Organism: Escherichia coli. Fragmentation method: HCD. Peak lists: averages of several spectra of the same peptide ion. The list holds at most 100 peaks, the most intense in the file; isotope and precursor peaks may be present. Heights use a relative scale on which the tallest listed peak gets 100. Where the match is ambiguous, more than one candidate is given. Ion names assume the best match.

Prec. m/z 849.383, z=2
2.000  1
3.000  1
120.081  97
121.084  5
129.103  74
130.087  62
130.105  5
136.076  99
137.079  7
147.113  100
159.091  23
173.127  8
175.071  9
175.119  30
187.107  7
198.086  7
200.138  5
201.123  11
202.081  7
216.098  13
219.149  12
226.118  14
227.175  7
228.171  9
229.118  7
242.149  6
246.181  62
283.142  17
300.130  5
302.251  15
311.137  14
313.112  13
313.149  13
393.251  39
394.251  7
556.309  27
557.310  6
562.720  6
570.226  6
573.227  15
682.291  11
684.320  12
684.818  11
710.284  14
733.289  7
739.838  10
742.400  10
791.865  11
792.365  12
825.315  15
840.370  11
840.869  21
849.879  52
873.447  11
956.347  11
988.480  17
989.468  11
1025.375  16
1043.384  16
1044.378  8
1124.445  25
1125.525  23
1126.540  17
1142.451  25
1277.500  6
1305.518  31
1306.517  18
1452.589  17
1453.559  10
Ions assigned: 147.113 -> y1 +K, 246.181 -> y2 +V, 393.251 -> y3 +F, 556.309 -> y4 +Y, 742.400 -> y6 +SV, 873.447 -> y7 +M, 988.480 -> y8 +D, 1125.525 -> y9 +H, 684.320 -> y12²⁺ +GNA, 791.865 -> y14²⁺ +SQ, 573.227 -> b6, 710.284 -> b7 +H, 825.315 -> b8 +D, 956.347 -> b9 +M, 1043.384 -> b10 +S, 1142.451 -> b11 +V, 1305.518 -> b12 +Y, 1452.589 -> b13 +F, 129.103 -> y1-H2O, 130.087 -> y1-NH3, 228.171 -> y2-H2O, 739.838 -> y13-NH3²⁺, 313.112 -> b3-H2O, 1025.375 -> b10-H2O, 1124.445 -> b11-H2O, 562.720 -> b11-H2O²⁺, 175.071 -> a2, 682.291 -> a7, 840.370 -> precursor-H2O²⁺, 840.869 -> precursor-NH3²⁺, 187.107 -> internal SV, 198.086 -> internal SQ-H2O, 216.098 -> internal SQ, 283.142 -> internal YF-CO, 300.130 -> internal QGN, 311.137 -> internal YF, 120.081 -> imm. F, 136.076 -> imm. Y, 121.084 -> imm. F+i, 130.105 -> y1-H2O+i, 137.079 -> imm. Y+i, 394.251 -> y3+i, 557.310 -> y4+i, 684.818 -> y12²⁺+i, 792.365 -> y14²⁺+i, 989.468 -> y8+i, 1044.378 -> b10+i, 1126.540 -> y9+i, 1306.517 -> b12+i
Best candidate: DSQGNAHDMSVYFVK
Probability: 99%
Modified residues: none | Backbone bonds with an ion: 11 of 14 | From protein: Flagellar hook protein FlgE (flgE, P75937) | Protein positions: 188-202 | Taxon: Escherichia coli